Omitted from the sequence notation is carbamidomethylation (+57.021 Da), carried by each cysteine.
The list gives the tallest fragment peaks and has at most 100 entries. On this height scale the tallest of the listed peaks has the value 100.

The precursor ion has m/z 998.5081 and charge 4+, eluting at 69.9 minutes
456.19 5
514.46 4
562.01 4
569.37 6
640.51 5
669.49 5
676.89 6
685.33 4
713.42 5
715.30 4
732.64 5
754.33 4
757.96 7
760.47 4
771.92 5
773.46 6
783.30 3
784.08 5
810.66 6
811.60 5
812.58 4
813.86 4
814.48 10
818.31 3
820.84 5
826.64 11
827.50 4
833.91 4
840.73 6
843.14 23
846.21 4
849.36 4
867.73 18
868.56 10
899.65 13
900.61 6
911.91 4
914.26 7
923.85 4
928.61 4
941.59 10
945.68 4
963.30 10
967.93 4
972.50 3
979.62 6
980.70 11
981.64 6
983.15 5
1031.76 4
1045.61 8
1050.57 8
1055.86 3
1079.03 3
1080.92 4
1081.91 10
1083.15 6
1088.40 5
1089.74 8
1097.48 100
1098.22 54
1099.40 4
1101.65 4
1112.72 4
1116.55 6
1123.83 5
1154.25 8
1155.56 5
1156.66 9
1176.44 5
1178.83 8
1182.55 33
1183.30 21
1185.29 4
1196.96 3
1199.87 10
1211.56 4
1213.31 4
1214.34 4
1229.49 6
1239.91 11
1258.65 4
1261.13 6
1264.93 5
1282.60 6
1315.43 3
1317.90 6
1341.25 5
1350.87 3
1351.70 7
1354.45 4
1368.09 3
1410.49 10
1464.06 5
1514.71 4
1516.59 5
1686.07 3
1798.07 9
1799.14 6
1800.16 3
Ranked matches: no peptide assigned
Precursor neutral mass: 3990.003 Da

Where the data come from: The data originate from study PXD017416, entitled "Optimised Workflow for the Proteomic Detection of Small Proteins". Sample from Bacillus subtilis subsp. subtilis str. 168. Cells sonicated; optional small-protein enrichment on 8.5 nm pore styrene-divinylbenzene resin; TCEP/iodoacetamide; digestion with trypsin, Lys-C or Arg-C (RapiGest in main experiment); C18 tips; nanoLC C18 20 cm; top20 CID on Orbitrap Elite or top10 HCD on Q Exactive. The enzyme used for digestion was trypsin. The data were collected using CID fragmentation. Fragment m/z values are accurate only to about 0.5.